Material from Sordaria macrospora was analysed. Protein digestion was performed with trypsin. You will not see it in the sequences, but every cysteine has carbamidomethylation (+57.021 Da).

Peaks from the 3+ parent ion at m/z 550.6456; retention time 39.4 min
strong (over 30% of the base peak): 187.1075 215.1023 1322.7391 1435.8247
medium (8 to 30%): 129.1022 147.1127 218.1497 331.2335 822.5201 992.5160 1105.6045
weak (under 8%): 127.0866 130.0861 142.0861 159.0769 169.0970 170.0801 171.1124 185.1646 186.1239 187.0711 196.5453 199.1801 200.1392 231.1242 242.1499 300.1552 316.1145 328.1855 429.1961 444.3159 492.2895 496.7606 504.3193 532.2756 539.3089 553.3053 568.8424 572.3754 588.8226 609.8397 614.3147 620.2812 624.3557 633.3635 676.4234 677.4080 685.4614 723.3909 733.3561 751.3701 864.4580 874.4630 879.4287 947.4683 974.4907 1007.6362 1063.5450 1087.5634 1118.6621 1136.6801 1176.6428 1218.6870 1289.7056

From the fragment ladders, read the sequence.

Precursor m/z 550.6456, charge 3+, neutral mass 1648.915 Da.

y series, reading in from the C-terminus, initial value water plus a proton (19.018):
y1 147.1127: +128.0949 = K
y2 218.1497: +71.0370 = A
y3 331.2335: +113.0838 = L/I
y4 444.3159: +113.0824 = L/I
y5 572.3754: +128.0595 = Q
y6 685.4614: +113.0860 = L/I
y7 822.5201: +137.0587 = H
y9 1007.6362: +185.1161 = maybe G + K; order not shown
y10 1136.6801: +129.0439 = E
y12 1322.7391: +186.0590 = maybe A + D, or E + G; order not shown
y13 1435.8247: +113.0856 = L/I
Between the last y ion and the whole peptide (MH+): 214.10 = maybe D + V; order not shown

b ladder, starting at 1.007 for a proton, read from the N-terminus:
b2 215.1023: +214.0950 = maybe D + V; order not shown
b3 328.1855: +113.0832 = L/I

Partial sequence: <gap 214.0950>L<gap 186.0590>E<gap 185.1161>HLQLLAK. Read L as L or I.

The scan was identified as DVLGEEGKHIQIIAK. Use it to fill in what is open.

Gap 214.0950 -> DV (214.095)
Gap 186.0590 -> GE (186.064)
Gap 185.1161 -> GK (185.116)
Peptide mass: 1648.915 Da (calculated).

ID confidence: 99%
Fragment annotation: 129.1022 y1-H2O, 130.0861 y1-NH3, 147.1127 y1, 159.0769 int. GE-CO, 171.1124 int. LG, 186.1239 int. GK, 187.0711 int. GE, 187.1075 a2, 200.1392 y2-H2O, 215.1023 b2, 218.1497 y2, 242.1499 int. IQ, 300.1552 int. LGE, 316.1145 int. GEE, 328.1855 b3, 331.2335 y3, 429.1961 int. LGEE, 444.3159 y4, 492.2895 int. HIQI, 504.3193 y9++, 568.8424 y10++, 572.3754 y5, 624.3557 y11-H2O++, 633.3635 y11++, 685.4614 y6, 822.5201 y7, 1007.6362 y9, 1118.6621 y10-H2O, 1136.6801 y10, 1322.7391 y12, 1435.8247 y13